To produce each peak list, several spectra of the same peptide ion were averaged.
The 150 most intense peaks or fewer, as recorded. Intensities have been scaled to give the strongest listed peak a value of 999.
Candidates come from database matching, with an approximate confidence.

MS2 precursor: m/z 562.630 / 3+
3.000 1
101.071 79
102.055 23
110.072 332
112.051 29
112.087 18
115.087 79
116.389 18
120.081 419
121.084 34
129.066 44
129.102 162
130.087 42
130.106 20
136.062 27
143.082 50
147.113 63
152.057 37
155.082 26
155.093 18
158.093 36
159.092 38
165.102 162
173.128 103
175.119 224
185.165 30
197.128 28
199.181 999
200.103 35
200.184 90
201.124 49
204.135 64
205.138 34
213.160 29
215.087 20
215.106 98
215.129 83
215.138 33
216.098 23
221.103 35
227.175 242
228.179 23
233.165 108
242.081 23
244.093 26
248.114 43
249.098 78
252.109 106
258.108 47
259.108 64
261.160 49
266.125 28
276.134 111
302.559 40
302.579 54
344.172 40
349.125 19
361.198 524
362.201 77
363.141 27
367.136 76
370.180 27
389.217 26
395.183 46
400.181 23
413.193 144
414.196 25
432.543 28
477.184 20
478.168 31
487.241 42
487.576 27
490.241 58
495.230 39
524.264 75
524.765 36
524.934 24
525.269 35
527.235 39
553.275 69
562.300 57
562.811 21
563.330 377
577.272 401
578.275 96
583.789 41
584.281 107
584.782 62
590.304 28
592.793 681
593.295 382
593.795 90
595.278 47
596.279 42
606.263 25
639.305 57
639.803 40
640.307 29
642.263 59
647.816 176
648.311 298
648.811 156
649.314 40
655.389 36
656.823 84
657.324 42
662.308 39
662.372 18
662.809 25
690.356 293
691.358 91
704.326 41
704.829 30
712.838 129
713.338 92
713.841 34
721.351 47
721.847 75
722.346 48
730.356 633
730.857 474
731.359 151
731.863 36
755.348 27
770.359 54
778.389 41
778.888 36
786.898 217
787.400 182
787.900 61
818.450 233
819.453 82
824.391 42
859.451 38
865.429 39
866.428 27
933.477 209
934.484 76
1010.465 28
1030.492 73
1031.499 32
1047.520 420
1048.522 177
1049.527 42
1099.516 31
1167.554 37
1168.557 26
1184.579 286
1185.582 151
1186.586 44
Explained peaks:
101.071  imm Q
102.055  imm E
110.072  imm H
112.087  imm R-NH3
120.081  imm F
121.084  imm F iso1
158.093  y1-NH3
159.092  imm W
173.128  internal-LS-CO
175.119  y1
199.181  a2
200.184  a2 iso1
201.124  internal-LS
227.175  b2
228.179  b2 iso1
233.165  internal-IF-CO
252.109  internal-HN
261.160  internal-IF
266.125  internal-QH
276.134  internal-FQ
344.172  y2-NH3
361.198  y2
362.201  y2 iso1
367.136  internal-HND
389.217  internal-IFQ
413.193  internal-FQH
414.196  internal-FQH iso1
487.241  y11³⁺
487.576  y11³⁺ iso1
490.241  y3
495.230  internal-HNDK
524.264  y8²⁺
524.765  y8²⁺ iso1
524.934  y12³⁺
525.269  y12³⁺ iso1
527.235  internal-FQHN
577.272  y4
578.275  y4 iso1
583.789  y9-H2O²⁺
584.281  y9-NH3²⁺
584.782  y9-NH3²⁺ iso1
592.793  y9²⁺
593.295  y9²⁺ iso1
593.795  y9²⁺ iso2
647.816  y10-H2O²⁺
648.311  y10-NH3²⁺
648.811  y10-NH3²⁺ iso1
649.314  y10-NH3²⁺ iso2
656.823  y10²⁺
657.324  y10²⁺ iso1
690.356  y5
691.358  y5 iso1
721.351  y11-H2O²⁺
721.847  y11-NH3²⁺
722.346  y11-NH3²⁺ iso1
730.356  y11²⁺
730.857  y11²⁺ iso1
731.359  y11²⁺ iso2
731.863  y11²⁺ iso3
778.389  y12-NH3²⁺
778.888  y12-NH3²⁺ iso1
786.898  y12²⁺
787.400  y12²⁺ iso1
787.900  y12²⁺ iso2
818.450  y6
819.453  y6 iso1
933.477  y7
934.484  y7 iso1
1030.492  y8-NH3
1031.499  y8-NH3 iso1
1047.520  y8
1048.522  y8 iso1
1049.527  y8 iso2
1167.554  y9-NH3
1168.557  y9-NH3 iso1
1184.579  y9
1185.582  y9 iso1
1186.586  y9 iso2
Peptide call: IIFQHNDKLSEWR
Chance of being right: 99%
Modifications: none
Explained intensity: 77%
Residues whose order the peaks leave open: none

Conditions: Sample: Escherichia coli. Frag. method: HCD.